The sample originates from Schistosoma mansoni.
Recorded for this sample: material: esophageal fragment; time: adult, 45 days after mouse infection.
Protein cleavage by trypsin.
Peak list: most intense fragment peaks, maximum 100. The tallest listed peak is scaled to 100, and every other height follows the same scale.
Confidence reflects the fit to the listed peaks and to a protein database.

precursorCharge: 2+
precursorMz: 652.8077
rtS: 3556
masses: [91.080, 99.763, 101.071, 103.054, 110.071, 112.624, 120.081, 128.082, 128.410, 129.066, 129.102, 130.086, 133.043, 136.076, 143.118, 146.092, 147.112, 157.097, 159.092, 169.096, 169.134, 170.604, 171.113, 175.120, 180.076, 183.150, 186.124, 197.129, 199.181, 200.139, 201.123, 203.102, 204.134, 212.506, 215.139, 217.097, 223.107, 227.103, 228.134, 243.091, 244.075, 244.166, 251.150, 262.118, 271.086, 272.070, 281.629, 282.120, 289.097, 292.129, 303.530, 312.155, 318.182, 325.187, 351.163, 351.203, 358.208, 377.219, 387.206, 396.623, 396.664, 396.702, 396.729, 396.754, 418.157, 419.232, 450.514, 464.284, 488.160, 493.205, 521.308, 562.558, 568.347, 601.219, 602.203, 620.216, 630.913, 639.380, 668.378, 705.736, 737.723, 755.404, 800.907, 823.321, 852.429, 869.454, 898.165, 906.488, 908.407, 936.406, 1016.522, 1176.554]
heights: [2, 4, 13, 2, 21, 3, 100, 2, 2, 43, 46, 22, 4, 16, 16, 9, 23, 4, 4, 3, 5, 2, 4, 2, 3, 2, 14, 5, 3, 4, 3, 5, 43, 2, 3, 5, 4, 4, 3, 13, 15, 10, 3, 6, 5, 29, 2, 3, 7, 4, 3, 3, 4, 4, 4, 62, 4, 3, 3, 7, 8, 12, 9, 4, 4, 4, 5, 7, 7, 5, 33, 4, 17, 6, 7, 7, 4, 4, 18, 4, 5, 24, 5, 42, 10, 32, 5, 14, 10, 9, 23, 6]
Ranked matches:
  QC(+57.02)FNSFGLFGK (99%)
Elemental formula: C60H85N15O16S | Precursor mass error: -0.8 ppm | Measured neutral mass: 1303.601 Da
Interpreted peaks:
m/z 101.071: a1
m/z 120.081: imm F
m/z 129.102: y1-H2O
m/z 130.086: y1-NH3
m/z 133.043: imm C(cam)
m/z 143.118: internal GL-CO
m/z 147.112: y1
m/z 171.113: internal GL
m/z 186.124: y2-H2O
m/z 204.134: y2
m/z 262.118: internal FN
m/z 271.086: b2-H2O
m/z 272.070: b2-NH3
m/z 289.097: b2
m/z 292.129: internal SFG
m/z 318.182: internal FGL
m/z 351.203: y3
m/z 418.157: b3-H2O
m/z 464.284: y4
m/z 521.308: y5
m/z 620.216: b5-NH3
m/z 668.378: y6
m/z 755.404: y7
m/z 823.321: b7-H2O
m/z 852.429: y8-NH3
m/z 869.454: y8
m/z 936.406: b8-H2O
m/z 1016.522: y9
m/z 1176.554: y10